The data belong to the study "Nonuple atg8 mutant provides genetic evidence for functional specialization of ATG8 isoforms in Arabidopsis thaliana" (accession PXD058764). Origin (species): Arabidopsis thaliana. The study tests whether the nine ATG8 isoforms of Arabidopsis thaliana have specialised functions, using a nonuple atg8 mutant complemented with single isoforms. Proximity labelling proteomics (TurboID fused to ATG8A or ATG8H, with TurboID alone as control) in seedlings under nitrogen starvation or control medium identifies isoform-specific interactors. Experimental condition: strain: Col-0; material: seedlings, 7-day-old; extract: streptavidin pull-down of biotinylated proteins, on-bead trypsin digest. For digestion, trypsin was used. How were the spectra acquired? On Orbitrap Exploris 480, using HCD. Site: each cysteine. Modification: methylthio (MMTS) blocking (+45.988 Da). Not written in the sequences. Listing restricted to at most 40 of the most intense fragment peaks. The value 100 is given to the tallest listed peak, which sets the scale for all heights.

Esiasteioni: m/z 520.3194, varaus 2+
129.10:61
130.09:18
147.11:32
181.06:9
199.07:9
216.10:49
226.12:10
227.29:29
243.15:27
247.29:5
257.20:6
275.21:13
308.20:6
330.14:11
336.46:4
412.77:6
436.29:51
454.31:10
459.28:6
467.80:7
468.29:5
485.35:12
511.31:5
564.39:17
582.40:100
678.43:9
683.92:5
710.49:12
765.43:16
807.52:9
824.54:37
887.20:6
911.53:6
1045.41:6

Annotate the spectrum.
147.11 -> y1, 275.21 -> y2, 485.35 -> y4, 582.40 -> y5, 710.49 -> y6, 824.54 -> y7, 412.77 -> y7²⁺, 216.10 -> b2, 330.14 -> b3, 765.43 -> b7, 129.10 -> y1-H2O, 130.09 -> y1-NH3, 257.20 -> y2-H2O, 807.52 -> y7-NH3, 468.29 -> y8-NH3²⁺, 199.07 -> b2-NH3, 511.31 -> precursor-H2O²⁺, 243.15 -> internal NK, 308.20 -> internal PPL, 436.29 -> internal KPPL

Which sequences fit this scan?
SQNKPPLKK (highly likely)

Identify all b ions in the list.
b2, b3 and b7.

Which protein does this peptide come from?
25S rRNA (cytosine-C(5))-methyltransferase NOP2A (NOP2A, Q9FG73), residues 44 to 52 (shared; other genes: 2).

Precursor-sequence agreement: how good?
+5.4 ppm, based on a calculated m/z of 520.3166.

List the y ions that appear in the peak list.
y1, y2, y4, y5, y6 and y7.